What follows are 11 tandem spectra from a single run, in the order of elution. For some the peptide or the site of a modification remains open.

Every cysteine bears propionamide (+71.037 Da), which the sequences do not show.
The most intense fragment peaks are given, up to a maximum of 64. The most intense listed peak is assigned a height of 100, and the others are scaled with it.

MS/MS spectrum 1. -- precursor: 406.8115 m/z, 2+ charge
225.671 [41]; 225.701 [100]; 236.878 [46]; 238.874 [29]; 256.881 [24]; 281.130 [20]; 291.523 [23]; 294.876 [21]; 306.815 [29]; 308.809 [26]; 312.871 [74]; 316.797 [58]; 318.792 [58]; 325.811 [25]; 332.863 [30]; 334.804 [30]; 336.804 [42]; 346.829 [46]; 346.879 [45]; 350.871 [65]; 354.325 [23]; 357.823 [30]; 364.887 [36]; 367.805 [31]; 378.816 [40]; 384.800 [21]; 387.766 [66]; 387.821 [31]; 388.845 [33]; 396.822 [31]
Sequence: no confident match

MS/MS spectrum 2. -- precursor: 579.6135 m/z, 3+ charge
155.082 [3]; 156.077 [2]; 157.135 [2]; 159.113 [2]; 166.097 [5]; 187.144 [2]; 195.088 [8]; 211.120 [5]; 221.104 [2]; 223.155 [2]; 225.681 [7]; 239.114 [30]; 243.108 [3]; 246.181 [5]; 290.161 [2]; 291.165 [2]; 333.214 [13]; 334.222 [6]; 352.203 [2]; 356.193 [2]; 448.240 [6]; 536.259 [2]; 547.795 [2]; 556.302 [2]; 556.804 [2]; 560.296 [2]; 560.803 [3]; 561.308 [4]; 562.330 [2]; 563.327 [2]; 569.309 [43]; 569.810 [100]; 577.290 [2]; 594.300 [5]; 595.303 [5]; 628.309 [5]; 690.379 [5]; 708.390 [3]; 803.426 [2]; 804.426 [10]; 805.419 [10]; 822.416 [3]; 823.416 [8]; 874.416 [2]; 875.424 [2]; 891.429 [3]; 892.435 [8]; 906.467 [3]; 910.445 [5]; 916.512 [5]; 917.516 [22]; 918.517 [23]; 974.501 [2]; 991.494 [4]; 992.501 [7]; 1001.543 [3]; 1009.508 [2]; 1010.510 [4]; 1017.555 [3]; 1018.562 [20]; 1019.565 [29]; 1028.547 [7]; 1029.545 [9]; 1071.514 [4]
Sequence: no reliable match

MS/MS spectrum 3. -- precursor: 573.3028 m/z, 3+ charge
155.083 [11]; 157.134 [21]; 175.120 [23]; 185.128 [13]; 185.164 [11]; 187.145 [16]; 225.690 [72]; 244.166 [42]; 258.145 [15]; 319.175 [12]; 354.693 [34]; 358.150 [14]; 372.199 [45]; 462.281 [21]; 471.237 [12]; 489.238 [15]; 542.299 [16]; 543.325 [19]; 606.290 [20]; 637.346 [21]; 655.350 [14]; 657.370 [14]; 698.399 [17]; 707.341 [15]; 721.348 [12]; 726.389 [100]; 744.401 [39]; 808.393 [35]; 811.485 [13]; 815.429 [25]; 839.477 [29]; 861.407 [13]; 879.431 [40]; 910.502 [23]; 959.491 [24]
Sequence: RSQPVSAIATTAM(+15.99)GSPK
Probability: 99%
Ion assignments: 157.134 [int. AI-CO], 185.128 [int. AI], 244.166 [y2], 258.145 [int. VSA], 319.175 [b6-H2O^2], 354.693 [b7-H2O^2], 372.199 [b3], 606.290 [y6], 637.346 [b6-H2O], 655.350 [b6], 698.399 [a7], 707.341 [y7], 726.389 [b7], 808.393 [y8], 815.429 [y9-CH4SO], 839.477 [b8], 861.407 [y9-H2O], 879.431 [y9], 910.502 [b9]

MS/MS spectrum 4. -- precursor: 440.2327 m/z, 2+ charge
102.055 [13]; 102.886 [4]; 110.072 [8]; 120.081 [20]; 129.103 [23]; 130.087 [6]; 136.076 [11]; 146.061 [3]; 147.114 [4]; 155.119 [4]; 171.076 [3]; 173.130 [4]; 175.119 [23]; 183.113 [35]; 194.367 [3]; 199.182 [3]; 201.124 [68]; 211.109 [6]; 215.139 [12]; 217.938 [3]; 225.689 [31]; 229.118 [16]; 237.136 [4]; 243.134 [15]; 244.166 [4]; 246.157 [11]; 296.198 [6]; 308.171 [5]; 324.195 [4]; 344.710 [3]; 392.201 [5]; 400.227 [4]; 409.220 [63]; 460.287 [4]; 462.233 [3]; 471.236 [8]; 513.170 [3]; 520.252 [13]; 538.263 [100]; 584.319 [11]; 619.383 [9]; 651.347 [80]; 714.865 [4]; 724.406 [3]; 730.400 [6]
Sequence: EVIEYAR
Probability: 90%
Ion assignments: 102.055 [a1], 136.076 [immonium Y], 175.119 [y1], 201.124 [a2], 211.109 [b2-H2O], 215.139 [int. IE-CO], 229.118 [b2], 243.134 [int. IE], 246.157 [y2], 324.195 [b3-H2O], 409.220 [y3], 520.252 [y4-H2O], 538.263 [y4], 651.347 [y5]

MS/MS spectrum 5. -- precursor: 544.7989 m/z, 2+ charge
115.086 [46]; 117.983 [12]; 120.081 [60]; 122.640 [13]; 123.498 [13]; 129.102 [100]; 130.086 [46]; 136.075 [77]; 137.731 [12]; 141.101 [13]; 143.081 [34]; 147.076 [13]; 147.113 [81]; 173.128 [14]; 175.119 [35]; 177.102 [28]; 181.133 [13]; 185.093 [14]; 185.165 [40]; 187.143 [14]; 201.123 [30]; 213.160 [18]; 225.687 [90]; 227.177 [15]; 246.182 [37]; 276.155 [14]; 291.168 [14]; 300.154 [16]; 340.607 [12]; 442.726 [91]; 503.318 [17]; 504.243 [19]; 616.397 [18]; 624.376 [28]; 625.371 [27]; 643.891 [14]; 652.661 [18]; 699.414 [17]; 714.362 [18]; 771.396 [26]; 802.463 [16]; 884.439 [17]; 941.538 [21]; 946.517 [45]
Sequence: AAGSGELGVTVK
Probability: 85%
Ion assignments: 115.086 [a2], 129.102 [y1-H2O], 130.086 [y1-NH3], 143.081 [b2], 147.113 [y1], 246.182 [y2], 300.154 [int. GEL], 503.318 [y5], 616.397 [y6], 802.463 [y8], 946.517 [y10]

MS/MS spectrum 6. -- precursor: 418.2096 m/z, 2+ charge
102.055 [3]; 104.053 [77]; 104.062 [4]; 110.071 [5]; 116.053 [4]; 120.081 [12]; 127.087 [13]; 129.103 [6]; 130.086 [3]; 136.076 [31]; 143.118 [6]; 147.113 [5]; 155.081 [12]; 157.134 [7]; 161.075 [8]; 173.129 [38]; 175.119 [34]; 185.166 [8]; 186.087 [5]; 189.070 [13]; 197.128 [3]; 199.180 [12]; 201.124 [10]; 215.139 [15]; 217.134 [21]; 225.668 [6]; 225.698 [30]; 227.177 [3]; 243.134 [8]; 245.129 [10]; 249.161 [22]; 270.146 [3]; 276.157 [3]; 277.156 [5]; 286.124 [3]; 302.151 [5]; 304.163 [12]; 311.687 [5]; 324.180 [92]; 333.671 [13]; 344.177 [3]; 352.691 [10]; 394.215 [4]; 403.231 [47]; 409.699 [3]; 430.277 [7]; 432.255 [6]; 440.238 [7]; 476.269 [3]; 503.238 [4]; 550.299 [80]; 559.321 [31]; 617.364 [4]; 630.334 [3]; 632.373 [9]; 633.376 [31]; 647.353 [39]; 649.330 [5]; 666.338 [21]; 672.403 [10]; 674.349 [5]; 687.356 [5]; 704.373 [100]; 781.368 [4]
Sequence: MGPFVER
Probability: 99%
Ion assignments: 102.055 [immonium E], 104.053 [immonium M], 120.081 [immonium F], 127.087 [int. GP-CO], 155.081 [int. GP], 161.075 [a2], 175.119 [y1], 189.070 [b2], 217.134 [int. PF-CO], 245.129 [int. PF], 286.124 [b3], 302.151 [int. GPF], 304.163 [y2], 324.180 [y5^2], 344.177 [y6-NH3^2], 352.691 [y6^2], 403.231 [y3], 409.699 [p-NH3^2], 550.299 [y4], 647.353 [y5], 704.373 [y6]

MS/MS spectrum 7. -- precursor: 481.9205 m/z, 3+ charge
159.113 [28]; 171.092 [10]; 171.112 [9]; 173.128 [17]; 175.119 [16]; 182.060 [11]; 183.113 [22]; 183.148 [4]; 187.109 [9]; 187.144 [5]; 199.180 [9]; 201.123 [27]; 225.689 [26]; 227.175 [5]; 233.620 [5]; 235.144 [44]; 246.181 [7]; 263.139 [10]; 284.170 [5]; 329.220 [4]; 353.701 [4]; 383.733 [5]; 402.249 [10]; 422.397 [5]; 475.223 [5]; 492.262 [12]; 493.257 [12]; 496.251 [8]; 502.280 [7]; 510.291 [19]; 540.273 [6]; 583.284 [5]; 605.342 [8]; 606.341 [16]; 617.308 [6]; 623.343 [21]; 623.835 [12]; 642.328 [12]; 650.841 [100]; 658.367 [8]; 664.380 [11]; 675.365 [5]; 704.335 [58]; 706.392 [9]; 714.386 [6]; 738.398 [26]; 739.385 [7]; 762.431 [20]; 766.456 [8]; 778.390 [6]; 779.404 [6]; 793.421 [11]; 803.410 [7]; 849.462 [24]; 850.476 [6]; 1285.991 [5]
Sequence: unassigned

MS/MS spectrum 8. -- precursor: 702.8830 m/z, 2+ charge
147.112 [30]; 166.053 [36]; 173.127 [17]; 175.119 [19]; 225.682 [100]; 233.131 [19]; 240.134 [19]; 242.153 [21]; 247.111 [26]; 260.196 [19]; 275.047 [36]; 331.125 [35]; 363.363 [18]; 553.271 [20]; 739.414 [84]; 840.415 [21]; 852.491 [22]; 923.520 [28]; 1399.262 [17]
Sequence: unassigned

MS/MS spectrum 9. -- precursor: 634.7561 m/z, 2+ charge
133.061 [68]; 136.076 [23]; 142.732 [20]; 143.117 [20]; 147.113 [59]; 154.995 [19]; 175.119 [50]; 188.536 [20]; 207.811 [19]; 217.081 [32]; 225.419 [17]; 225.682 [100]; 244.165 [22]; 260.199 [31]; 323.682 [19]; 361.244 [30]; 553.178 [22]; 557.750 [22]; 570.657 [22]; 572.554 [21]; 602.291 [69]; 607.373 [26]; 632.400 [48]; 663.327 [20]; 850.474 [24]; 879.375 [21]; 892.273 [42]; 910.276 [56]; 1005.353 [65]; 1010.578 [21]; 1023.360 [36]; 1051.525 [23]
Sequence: no confident match

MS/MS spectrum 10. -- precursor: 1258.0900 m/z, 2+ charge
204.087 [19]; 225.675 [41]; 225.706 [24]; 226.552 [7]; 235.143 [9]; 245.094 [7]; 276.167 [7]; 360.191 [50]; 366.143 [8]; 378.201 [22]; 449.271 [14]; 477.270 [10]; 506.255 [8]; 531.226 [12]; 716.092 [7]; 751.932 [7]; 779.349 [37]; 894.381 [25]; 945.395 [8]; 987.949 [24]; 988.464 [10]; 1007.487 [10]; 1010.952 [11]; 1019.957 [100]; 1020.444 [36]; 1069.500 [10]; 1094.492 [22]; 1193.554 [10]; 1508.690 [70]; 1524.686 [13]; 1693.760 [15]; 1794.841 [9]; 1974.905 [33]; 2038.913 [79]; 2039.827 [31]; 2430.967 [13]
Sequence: ITYVPM(+15.99)TGGAPSMVTVDGTDTETR
Probability: 90%
Ion assignments: 245.094 [int. PM(+15.99)], 276.167 [y2], 360.191 [b3-H2O], 378.201 [b3], 477.270 [b4], 506.255 [y4], 531.226 [int. PM(+15.99)TGGA], 779.349 [y7], 894.381 [y8], 1007.487 [b10], 1010.952 [y20-H2O^2], 1019.957 [y20^2], 1069.500 [y21^2], 1094.492 [y10], 1193.554 [y11], 1508.690 [y14], 1693.760 [y17], 1794.841 [y18], 1974.905 [y20-CH4SO], 2038.913 [y20]

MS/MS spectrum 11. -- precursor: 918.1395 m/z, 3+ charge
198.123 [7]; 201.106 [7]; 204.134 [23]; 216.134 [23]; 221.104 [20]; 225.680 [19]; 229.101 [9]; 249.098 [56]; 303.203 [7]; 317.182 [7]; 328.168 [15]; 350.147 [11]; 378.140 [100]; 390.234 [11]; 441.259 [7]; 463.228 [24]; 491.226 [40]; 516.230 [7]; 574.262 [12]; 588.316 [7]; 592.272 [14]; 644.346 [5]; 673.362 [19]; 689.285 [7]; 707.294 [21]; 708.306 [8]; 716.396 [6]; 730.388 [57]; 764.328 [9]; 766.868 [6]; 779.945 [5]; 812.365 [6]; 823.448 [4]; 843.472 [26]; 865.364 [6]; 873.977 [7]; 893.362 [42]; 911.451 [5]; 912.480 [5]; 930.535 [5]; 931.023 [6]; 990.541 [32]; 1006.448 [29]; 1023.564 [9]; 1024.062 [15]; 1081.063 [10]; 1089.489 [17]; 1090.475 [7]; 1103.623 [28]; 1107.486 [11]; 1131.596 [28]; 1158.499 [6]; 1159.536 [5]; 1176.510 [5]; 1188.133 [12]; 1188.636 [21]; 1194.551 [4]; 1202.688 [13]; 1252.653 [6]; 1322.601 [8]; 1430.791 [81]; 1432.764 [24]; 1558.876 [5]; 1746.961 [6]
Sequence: (-17.03)-QHEITDGEITSKPMVLFLGPWSVGK
Probability: 99%
Ion assignments: 198.123 [int. SK-H2O], 201.106 [int. PM-CO], 204.134 [y2], 216.134 [int. SK], 221.104 [a2], 229.101 [int. PM], 249.098 [b2], 303.203 [y3], 317.182 [int. TSK], 328.168 [int. PMV], 350.147 [a3], 378.140 [b3], 390.234 [y4], 463.228 [a4], 491.226 [b4], 574.262 [b5-H2O], 592.272 [b5], 673.362 [y6], 689.285 [b6-H2O], 707.294 [b6], 730.388 [y7], 764.328 [b7], 766.868 [b14-H2O^2], 779.945 [y14^2], 823.448 [y15^2], 843.472 [y8], 865.364 [a8], 873.977 [y16^2], 893.362 [b8], 930.535 [y17^2], 990.541 [y9], 1006.448 [b9], 1023.564 [y19^2], 1024.062 [y19^2 M+1], 1081.063 [y20^2], 1089.489 [b10-H2O], 1090.475 [b10-NH3], 1103.623 [y10], 1107.486 [b10], 1131.596 [y21^2], 1176.510 [b11-H2O], 1188.133 [y22^2], 1188.636 [y22^2 M+1], 1202.688 [y11], 1252.653 [y23^2], 1322.601 [b12], 1430.791 [y13], 1558.876 [y14], 1746.961 [y16]

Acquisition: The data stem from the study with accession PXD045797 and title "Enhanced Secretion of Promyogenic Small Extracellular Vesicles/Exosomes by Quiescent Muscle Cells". Sample organism: Mus musculus. Exosome pellets from ultracentrifugation, lysed, 50 µg run on SDS-PAGE, lanes cut into 10 slices, reduced, alkylated, in-gel trypsin digest, C18 tip desalting; nanoLC on PepMap C18 25 cm column, 60 min gradient, Orbitrap Exploris 240. Recorded for this sample: strain: C2C12A2 myoblast subclone; material: small extracellular vesicles (exosomes) from culture supernatant; extract: ultracentrifugation exosome pellet, SDS-PAGE in-gel trypsin digest. enzyme=trypsin. Spectra were recorded on Orbitrap Exploris 240 using HCD fragmentation.